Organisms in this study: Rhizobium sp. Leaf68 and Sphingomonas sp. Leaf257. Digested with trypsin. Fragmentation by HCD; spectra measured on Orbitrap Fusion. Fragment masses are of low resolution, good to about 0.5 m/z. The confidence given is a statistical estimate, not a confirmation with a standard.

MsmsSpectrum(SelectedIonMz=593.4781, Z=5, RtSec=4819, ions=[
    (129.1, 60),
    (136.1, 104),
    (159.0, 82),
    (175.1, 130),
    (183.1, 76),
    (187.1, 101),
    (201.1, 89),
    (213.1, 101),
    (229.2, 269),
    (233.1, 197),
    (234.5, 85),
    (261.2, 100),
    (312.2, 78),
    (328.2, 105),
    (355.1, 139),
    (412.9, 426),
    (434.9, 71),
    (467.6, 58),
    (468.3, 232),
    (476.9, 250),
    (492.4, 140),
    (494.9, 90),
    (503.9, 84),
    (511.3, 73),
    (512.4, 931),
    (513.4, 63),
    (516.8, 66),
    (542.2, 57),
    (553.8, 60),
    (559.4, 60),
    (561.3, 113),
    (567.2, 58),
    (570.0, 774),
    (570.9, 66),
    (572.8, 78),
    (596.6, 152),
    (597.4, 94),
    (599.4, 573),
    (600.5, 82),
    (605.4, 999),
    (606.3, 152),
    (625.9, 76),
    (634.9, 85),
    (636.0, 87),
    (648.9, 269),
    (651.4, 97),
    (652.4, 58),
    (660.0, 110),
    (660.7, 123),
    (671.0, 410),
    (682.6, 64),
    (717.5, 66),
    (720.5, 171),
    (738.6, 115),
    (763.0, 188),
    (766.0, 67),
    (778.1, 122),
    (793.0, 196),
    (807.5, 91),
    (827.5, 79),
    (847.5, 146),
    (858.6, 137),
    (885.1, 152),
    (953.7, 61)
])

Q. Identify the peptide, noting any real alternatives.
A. LDVPYYC[+57.0215]FHDVDVMADAQGVAEHRR
Assignment confidence: very strong, 99%
Other contenders: none

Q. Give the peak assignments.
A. {"175.1": "y1", "468.3": "y3", "412.9": "y7++", "476.9": "y8++", "512.4": "y9++", "570.0": "y10++", "605.4": "y11++", "671.0": "y12++", "720.5": "y13++", "778.1": "y14++", "827.5": "y15++", "885.1": "y16++", "953.7": "y17++", "738.6": "y19+++", "793.0": "y20+++", "229.2": "b2", "328.2": "b3", "763.0": "b12++", "651.4": "y5-NH3", "807.5": "y7-NH3", "201.1": "a2", "136.1": "immonium Y"}

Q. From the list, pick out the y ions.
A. y1, y3, y7, y8, y9, y10, y11, y12, y13, y14, y15, y16, y17, y19 and y20.

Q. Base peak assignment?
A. The peak at m/z 605.4 is y11++: the last 11 residues (ADAQGVAEHRR), charge 2+.

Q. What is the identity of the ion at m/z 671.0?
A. The annotation at m/z 671.0 is y12++, which stands for the last 12 residues (MADAQGVAEHRR), charge 2+.

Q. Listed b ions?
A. b2, b3 and b12.